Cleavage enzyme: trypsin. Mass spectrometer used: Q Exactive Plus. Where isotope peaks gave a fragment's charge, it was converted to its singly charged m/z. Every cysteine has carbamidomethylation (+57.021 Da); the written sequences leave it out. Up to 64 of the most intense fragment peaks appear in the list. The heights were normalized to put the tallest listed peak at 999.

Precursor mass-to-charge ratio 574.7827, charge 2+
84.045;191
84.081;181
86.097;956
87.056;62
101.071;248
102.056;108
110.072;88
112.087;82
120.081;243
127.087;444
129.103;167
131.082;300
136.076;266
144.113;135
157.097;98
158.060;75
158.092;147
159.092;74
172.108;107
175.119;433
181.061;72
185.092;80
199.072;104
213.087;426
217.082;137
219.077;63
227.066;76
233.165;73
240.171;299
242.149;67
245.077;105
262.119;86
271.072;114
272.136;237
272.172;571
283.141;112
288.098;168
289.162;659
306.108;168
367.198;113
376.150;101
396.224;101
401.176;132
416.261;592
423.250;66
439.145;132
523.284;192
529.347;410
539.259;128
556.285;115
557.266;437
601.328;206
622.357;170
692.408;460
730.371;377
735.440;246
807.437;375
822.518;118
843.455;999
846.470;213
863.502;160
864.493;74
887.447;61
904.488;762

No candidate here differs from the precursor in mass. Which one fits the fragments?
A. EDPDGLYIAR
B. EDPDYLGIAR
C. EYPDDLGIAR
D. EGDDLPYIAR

B, i.e. EDPDYLGIAR. The b and y ion matches total 5 for A, 7 for B, 3 for C and 1 for D.

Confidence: near certain, 99%
Labelled peaks:
84.05	imm E-H2O
86.10	imm L/I
102.06	a1
112.09	imm R-NH3
136.08	imm Y
158.09	y1-NH3
175.12	y1
217.08	a2
227.07	b2-H2O
242.15	int GIA
245.08	b2
376.15	int PDY
416.26	y4
439.15	b4-H2O
529.35	y5
692.41	y6
807.44	y7
904.49	y8